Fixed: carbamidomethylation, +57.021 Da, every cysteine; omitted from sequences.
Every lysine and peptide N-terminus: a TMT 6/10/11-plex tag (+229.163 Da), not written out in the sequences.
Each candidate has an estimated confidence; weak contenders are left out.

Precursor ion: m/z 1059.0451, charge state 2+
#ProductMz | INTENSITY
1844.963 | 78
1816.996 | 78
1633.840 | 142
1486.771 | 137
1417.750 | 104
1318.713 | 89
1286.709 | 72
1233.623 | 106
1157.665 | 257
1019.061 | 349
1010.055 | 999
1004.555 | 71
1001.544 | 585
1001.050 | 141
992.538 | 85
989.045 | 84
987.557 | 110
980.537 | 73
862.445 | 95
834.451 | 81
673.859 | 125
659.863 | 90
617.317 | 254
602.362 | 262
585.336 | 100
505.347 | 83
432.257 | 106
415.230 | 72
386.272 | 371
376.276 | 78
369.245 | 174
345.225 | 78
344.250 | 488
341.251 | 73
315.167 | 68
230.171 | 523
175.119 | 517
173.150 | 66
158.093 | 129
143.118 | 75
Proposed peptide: RFS(+79.97)MEGISNILQSGIR
Estimated confidence: 99%
Molecular formula: C85[13C]4H151N25[15N]O29PS
Precursor mass error: +2.5 ppm
Cleavages seen: 8 of 15
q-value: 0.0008
Protein: Fasciculation and elongation protein zeta-1 (Fez1, Q8K0X8)
Residues: 314-329
Order not fixed by the main ion series: F2-S3, G6-I7, S8-Q12, G14-I15
Peaks accounted for: 175.119 = y1 +R | 345.225 = y3 +GI | 432.257 = y4 +S | 987.557 = y9 | 1157.665 = y11 +GI | 1286.709 = y12 +E | 1417.750 = y13 +M | 386.272 = b1 +R | 158.093 = y1-NH3 | 415.230 = y4-NH3 | 1486.771 = y14-H3PO4 | 1633.840 = y15-H3PO4 | 602.362 = b3-H3PO4 | 862.445 = b5-H3PO4 | 1233.623 = b9-H3PO4 | 617.317 = b9-H3PO4++ | 673.859 = b10-H3PO4++ | 505.347 = a2 | 1010.055 = p-H3PO4++ | 315.167 = ISN internal | 230.171 = cleaved tag

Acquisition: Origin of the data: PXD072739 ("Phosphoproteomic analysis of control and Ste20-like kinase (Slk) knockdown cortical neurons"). Taxon: Mus musculus. Neurons lysed in SDS buffer with phosphatase inhibitors, lyophilized, trypsin digested, TMT10plex labelled, pooled, phosphopeptide enriched, fractionated by hydrophilic ion chromatography, analysed by nano LC-MS/MS on a Q Exactive. The sample was digested using trypsin. Tandem mass spectra were obtained on Q Exactive by means of HCD fragmentation.